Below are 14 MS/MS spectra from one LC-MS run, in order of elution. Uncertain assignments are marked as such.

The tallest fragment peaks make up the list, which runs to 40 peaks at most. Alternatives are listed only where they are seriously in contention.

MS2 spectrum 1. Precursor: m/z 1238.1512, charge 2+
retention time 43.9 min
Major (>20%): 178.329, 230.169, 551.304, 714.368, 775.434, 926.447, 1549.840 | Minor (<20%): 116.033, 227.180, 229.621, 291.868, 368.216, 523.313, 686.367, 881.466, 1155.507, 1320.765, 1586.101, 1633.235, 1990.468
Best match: (+229.16)-SSFYPDGGDQETAK(+229.16)TGK(+229.16) (confidence 0.90)
Share of listed intensity explained: 55%
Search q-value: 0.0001
Taxon: Homo sapiens
What each peak is: b4 = 714.368, y11 = 1549.840, b3 = 551.304, b6 = 926.447, y11 2+ = 775.434, tag ion = 230.169, a4 = 686.367, b9 = 1155.507, a3 = 523.313, y13 2+ = 881.466, y8 = 1320.765

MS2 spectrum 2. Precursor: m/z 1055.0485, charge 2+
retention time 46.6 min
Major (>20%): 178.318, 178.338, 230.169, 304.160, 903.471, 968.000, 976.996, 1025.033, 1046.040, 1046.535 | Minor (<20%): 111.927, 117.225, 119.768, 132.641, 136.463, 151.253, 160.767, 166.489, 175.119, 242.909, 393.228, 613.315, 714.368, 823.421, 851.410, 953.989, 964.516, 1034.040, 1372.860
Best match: (+229.16)-YGYTHLSAGELLRDER (confidence 0.90)
Share of listed intensity explained: 55%
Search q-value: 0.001
Taxon: Homo sapiens
What each peak is: precursor-NH3 2+ = 1046.535, y2 = 304.160, precursor-H2O 2+ = 1046.040, b15 2+ = 968.000, b14 2+ = 903.471, tag ion = 230.169, b3 = 613.315, b5 = 851.410, b4 = 714.368, y1 = 175.119, b6 = 964.516, b1 = 393.228

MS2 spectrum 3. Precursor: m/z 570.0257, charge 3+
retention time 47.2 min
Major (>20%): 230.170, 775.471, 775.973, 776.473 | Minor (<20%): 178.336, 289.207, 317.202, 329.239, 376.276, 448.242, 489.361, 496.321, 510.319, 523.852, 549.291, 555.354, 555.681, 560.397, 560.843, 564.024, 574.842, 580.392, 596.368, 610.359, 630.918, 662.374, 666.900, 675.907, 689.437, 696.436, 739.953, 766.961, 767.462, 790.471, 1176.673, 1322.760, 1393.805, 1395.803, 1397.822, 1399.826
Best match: (+229.16)-SMTLK(+229.16)EAIK(+229.16) (confidence 0.99)
Share of listed intensity explained: 34%
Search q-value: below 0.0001
Taxon: Homo sapiens
What each peak is: tag ion = 230.170, y1 = 376.276, b7 2+ = 610.359, b6 2+ = 574.842, precursor-H2O 3+ = 564.024, b8 2+ = 666.900, y3 = 560.397, y4 = 689.437, y8 2+ = 696.436, y7 2+ = 630.918, b1 = 317.202, y5 2+ = 523.852, y2 = 489.361, b5 2+ = 510.319, b3 = 549.291, b2 = 448.242, y6 2+ = 580.392, b4 = 662.374, a1 = 289.207

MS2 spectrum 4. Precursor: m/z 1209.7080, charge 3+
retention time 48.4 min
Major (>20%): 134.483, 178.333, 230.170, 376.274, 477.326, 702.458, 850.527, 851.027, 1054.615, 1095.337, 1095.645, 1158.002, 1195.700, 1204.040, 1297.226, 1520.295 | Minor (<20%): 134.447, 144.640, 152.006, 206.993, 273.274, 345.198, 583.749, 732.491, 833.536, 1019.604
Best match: (+229.16)-DK(+229.16)PHVNVGTIGHVDHGK(+229.16)TTLTAAITK(+229.16) (confidence 0.90)
Share of listed intensity explained: 51%
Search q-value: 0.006
Taxon: Homo sapiens
What each peak is: y12 2+ isotope = 851.027, y12 2+ = 850.527, tag ion = 230.170, precursor-NH3 3+ = 1204.040, y1 = 376.274, b2 = 702.458, y2 = 477.326, y16 2+ = 1054.615, y6 = 833.536, y5 = 732.491, b1 = 345.198

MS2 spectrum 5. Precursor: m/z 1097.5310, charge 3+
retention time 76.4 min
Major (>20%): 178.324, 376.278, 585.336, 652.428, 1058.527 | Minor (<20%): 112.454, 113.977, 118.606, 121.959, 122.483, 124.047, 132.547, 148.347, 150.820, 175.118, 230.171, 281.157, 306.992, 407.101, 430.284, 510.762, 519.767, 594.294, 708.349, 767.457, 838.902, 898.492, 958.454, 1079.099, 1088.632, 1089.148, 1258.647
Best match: (+229.16)-FAHPADSTMIDTSDNTVTVC(+57.02)MDYIK(+229.16) (confidence 0.90)
Share of listed intensity explained: 48%
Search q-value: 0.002
Taxon: Homo sapiens
What each peak is: b3 = 585.336, y1 = 376.278, y6 = 1058.527, y3 = 652.428, y8 = 1258.647, b16-H2O 2+ = 958.454, b9 2+ = 594.294, tag ion = 230.171, y5 = 898.492, b11 2+ = 708.349, b8-H2O 2+ = 519.767, y4 = 767.457

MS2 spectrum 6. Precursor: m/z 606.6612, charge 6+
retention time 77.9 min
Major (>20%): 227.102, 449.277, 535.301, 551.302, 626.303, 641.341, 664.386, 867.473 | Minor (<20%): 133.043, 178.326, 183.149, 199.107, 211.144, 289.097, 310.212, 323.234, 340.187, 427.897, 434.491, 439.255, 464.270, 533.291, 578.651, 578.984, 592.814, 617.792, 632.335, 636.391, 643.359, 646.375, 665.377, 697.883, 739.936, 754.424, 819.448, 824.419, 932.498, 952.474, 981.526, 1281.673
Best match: (+229.16)-YASIC(+57.02)QQNGIVPIVEPEILPDGDHDLK(+229.16)R (confidence 0.99)
Share of listed intensity explained: 82%
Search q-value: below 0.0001
What each peak is: y9 2+ = 641.341, y13 2+ = 867.473, b4 = 664.386, y7 2+ = 535.301, b3 = 551.302, y5 2+ = 449.277, EP internal = 227.102, PI-CO internal = 183.149, y10 2+ = 697.883, PEI internal = 340.187, b5 = 824.419, PIVE internal = 439.255, y11 2+ = 754.424, PI internal = 211.144, y9 3+ = 427.897, y8 2+ = 592.814, y13 3+ isotope = 578.984, b6 = 952.474, b3-H2O = 533.291, IVP internal = 310.212, EP-CO internal = 199.107, y13 3+ = 578.651, b2 = 464.270, y9 = 1281.673, immonium C(cam) = 133.043, y3 2+ = 323.234, y15 2+ = 981.526, b4-H2O = 646.375, y9-H2O 2+ = 632.335, C(+57.02)Q internal = 289.097, a4 = 636.391

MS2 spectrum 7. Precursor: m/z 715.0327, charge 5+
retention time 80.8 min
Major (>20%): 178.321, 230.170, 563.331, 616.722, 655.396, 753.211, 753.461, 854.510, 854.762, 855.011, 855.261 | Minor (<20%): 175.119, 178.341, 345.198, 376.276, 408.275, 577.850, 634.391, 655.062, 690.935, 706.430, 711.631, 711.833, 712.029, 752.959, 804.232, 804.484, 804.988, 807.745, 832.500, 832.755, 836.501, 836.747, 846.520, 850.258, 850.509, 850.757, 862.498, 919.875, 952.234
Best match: (+229.16)-DLK(+229.16)PQNLLIDDK(+229.16)GTIK(+229.16)LADFGLAR (confidence 0.90)
Share of listed intensity explained: 30%
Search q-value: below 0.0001
Taxon: Homo sapiens
What each peak is: y5 = 563.331, y14 3+ isotope = 655.396, tag ion = 230.170, y13 3+ = 616.722, b3 2+ = 408.275, y14 3+ = 655.062, b10 2+ = 804.988, b11 2+ = 862.498, precursor-NH3 5+ isotope = 711.833, precursor-NH3 5+ 2nd isotope = 712.029, b6 2+ = 577.850, b7 2+ = 634.391, precursor-NH3 5+ = 711.631, y1 = 175.119, b8 2+ = 690.935, b1 = 345.198

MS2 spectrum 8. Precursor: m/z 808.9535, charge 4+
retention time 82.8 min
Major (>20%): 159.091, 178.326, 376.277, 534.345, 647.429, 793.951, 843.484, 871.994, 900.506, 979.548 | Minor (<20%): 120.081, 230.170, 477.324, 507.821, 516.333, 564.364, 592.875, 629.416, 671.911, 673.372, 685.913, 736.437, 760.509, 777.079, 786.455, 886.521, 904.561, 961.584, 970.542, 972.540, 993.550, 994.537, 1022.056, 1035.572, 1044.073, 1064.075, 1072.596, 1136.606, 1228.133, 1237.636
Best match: (+229.16)-GQIK(+229.16)EIGWTDVGGWTGQGGSILGTK(+229.16) (confidence 0.99)
Share of listed intensity explained: 78%
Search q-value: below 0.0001
Taxon: Homo sapiens
What each peak is: y3 = 534.345, y4 = 647.429, b10 2+ = 793.951, b13 2+ = 900.506, b11 2+ = 843.484, b12 2+ = 871.994, immonium W = 159.091, y1 = 376.277, b14 2+ = 993.550, y2 = 477.324, tag ion = 230.170, b15 2+ = 1044.073, y8 = 961.584, b20-H2O 2+ = 1228.133, b9 2+ = 736.437, b6 2+ = 564.364, b8 2+ = 685.913, y3-H2O = 516.333, y5 = 760.509, b7 2+ = 592.875, y7 = 904.561, b16-NH3 2+ = 1064.075, b5 2+ = 507.821, y4-H2O = 629.416, b17 2+ = 1136.606

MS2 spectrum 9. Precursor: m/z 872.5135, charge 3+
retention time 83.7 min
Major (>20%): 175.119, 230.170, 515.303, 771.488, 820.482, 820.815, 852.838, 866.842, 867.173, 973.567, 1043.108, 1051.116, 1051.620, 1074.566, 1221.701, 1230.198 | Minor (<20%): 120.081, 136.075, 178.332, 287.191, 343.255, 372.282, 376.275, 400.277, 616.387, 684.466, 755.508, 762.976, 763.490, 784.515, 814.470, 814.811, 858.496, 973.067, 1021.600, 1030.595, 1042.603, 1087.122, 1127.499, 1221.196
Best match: (+229.16)-GIDPFSLDALSK(+229.16)EGIVALRR (confidence 0.90)
Share of listed intensity explained: 46%
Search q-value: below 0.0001
Taxon: Homo sapiens
What each peak is: b3 = 515.303, precursor-NH3 3+ isotope = 867.173, y1 = 175.119, tag ion = 230.170, precursor-NH3 3+ = 866.842, y12 2+ = 771.488, y13-NH3 2+ = 820.482, b8 = 1074.566, b1 = 287.191, b2 = 400.277, immonium F = 120.081, y12-NH3 2+ = 762.976, a2 = 372.282, y7 = 784.515

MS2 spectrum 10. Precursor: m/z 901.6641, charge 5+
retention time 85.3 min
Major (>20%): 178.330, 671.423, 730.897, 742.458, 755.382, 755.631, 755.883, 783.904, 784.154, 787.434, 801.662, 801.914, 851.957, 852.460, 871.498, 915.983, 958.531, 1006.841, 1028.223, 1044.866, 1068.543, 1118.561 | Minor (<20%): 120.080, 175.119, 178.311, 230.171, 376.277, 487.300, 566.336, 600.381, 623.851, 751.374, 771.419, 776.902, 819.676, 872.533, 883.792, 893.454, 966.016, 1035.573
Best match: (+229.16)-NMK(+229.16)LADDVDLEQVANETHGHVGADLAALC(+57.02)SEAALQAIR (confidence 0.90)
Share of listed intensity explained: 39%
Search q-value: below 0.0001
Taxon: Homo sapiens
What each peak is: y10 = 1118.561, b9 2+ = 730.897, y9 = 958.531, b11 2+ isotope = 852.460, y7 = 742.458, b11 2+ = 851.957, b12 2+ = 915.983, y6 = 671.423, b10 2+ = 787.434, y8 = 871.498, b24 3+ = 1006.841, y5 = 600.381, y4 = 487.300, b6 2+ = 566.336, tag ion = 230.171, y1 = 175.119, b7 2+ = 623.851

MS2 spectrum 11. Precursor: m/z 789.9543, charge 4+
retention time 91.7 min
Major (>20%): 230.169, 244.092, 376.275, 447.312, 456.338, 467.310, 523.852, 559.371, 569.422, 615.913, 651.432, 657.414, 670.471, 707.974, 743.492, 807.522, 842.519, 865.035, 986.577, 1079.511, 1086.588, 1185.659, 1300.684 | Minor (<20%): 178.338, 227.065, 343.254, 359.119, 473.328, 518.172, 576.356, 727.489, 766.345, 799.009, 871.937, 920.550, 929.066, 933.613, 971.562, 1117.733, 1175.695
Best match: (+229.16)-IIITGDEDVDQDQALALAIK(+229.16)EAK(+229.16) (confidence 0.99)
Share of listed intensity explained: 89%
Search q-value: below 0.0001
Taxon: Homo sapiens
What each peak is: b8 = 1086.588, y8 2+ = 651.432, y9 2+ = 707.974, b3 = 569.422, y10 2+ = 743.492, y6 2+ = 559.371, y7 2+ = 615.913, b6 = 842.519, b9 = 1185.659, y12 2+ = 865.035, b2 = 456.338, b4 = 670.471, y14 2+ = 986.577, y11 2+ = 807.522, y5 2+ = 523.852, y2 = 447.312, tag ion = 230.169, y4 2+ = 467.310, y1 = 376.275, b10 = 1300.684, DQ internal = 244.092, b1 = 343.254, y11-NH3 2+ = 799.009, b7 = 971.562, y3 = 576.356, y6 = 1117.733, y13-NH3 2+ = 920.550, y13 2+ = 929.066, b5 = 727.489, y4 = 933.613, DQD internal = 359.119

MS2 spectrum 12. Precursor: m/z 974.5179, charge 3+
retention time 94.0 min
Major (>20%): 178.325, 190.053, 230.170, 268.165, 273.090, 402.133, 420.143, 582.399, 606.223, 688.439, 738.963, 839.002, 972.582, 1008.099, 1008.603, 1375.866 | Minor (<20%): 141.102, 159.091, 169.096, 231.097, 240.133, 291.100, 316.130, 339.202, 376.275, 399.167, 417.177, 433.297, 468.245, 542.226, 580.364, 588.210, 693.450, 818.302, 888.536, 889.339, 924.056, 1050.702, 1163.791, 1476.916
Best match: (+42.01)-M(+15.99)TEWETAAPAVAETPDIK(+229.16)LFGK(+229.16) (confidence 0.99)
Share of listed intensity explained: 95%
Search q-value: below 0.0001
Taxon: Homo sapiens
What each peak is: y14 2+ = 972.582, b3-H2O = 402.133, y15 2+ isotope = 1008.603, y8 = 1375.866, y8 2+ = 688.439, y6 2+ = 582.399, b3 = 420.143, b1 = 190.053, y11 2+ = 839.002, tag ion = 230.170, b4 = 606.223, y15 2+ = 1008.099, b2-H2O = 273.090, y9 2+ = 738.963, PAV internal = 268.165, TEW internal = 417.177, TEW-H2O internal = 399.167, AP internal = 169.096, y12 2+ = 888.536, y2 = 433.297, b2 = 291.100, immonium W = 159.091, y1 = 376.275, TE internal = 231.097, EW internal = 316.130, y6 = 1163.791, b7-H2O = 889.339, y4 = 693.450, y5 = 1050.702, b6-H2O = 818.302, y9 = 1476.916, y3 = 580.364, AAP internal = 240.133, b4-CH4SO = 542.226, b4-H2O = 588.210, PAVAE internal = 468.245, APAV internal = 339.202, y13 2+ = 924.056, AP-CO internal = 141.102

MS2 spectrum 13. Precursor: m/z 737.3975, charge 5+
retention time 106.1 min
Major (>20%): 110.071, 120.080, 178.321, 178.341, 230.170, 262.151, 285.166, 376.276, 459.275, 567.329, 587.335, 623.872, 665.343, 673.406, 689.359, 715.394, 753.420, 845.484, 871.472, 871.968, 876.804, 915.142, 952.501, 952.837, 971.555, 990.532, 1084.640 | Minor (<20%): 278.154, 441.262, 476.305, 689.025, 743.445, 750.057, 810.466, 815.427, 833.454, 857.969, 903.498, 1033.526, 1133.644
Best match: (+229.16)-GATQQILDEAERSLHDALC(+57.02)VLAQTVK(+229.16)DSR (confidence 0.90)
Share of listed intensity explained: 60%
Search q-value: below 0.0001
Taxon: Homo sapiens
What each peak is: b5 = 715.394, y2 = 262.151, y23 3+ isotope = 952.837, b4 = 587.335, y11 2+ = 753.420, b14 2+ isotope = 871.968, b3 = 459.275, y23 3+ = 952.501, b17 3+ isotope = 689.359, y9 2+ = 623.872, b16 3+ = 665.343, tag ion = 230.170, b14 2+ = 871.472, y8 2+ = 567.329, y10 2+ = 673.406, immonium H = 110.071, y13 2+ = 845.484, b17 3+ = 689.025, y8 = 1133.644, y20 3+ = 833.454, b6-H2O = 810.466, b3-H2O = 441.262

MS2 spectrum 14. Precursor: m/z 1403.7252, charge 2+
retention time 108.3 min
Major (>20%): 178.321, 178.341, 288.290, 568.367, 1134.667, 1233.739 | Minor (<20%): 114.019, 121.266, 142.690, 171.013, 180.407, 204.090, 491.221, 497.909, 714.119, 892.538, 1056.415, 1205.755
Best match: (+229.16)-LGPAPLNLEVPTYEFTSDDMVIVG (confidence 0.60) or something else (confidence 0.40)
What each peak is: b10 = 1233.739, b9 = 1134.667, b4 = 568.367, b7 = 892.538

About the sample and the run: The sample under study is from Homo sapiens. The sample: material: cultured cells. Proteins were proteolysed with trypsin. MS instrument: Orbitrap Fusion Lumos | fragmentation: HCD.